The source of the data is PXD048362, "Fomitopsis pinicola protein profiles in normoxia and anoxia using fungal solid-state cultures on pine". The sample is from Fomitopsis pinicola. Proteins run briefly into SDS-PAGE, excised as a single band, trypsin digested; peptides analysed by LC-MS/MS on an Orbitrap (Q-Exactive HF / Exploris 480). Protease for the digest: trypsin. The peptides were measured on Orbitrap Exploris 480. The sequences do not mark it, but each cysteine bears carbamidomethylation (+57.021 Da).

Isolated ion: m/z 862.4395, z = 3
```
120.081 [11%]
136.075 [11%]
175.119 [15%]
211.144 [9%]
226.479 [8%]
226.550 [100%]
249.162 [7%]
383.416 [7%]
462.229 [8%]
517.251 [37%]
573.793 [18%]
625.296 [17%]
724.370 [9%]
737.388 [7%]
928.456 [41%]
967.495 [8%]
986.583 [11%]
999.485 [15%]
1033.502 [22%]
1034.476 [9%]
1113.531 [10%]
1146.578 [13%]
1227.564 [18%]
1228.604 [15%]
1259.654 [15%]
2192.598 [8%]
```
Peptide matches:
- IPQDLHDVDILVNNAGFVYGTER, probability 99%
Modified residues: none
Monoisotopic mass: 2584.2922 Da
Share of listed intensity explained: 60%
Cleavages seen: 12 of 22
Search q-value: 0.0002
From protein: NAD-binding protein (FOMPIDRAFT_158881, S8ELN7)
Protein positions: 119-141
Peak labels: y8+ at 928.456, b9++ at 517.251, b9+ at 1033.502, y11+ at 1227.564, b10++ at 573.793, y5+ at 625.296, b11+ at 1259.654, y9+ at 999.485, y1+ at 175.119, b10+ at 1146.578, imm F at 120.081, imm Y at 136.075, y10+ at 1113.531, y6+ at 724.370, b2+ at 211.144, y4+ at 462.229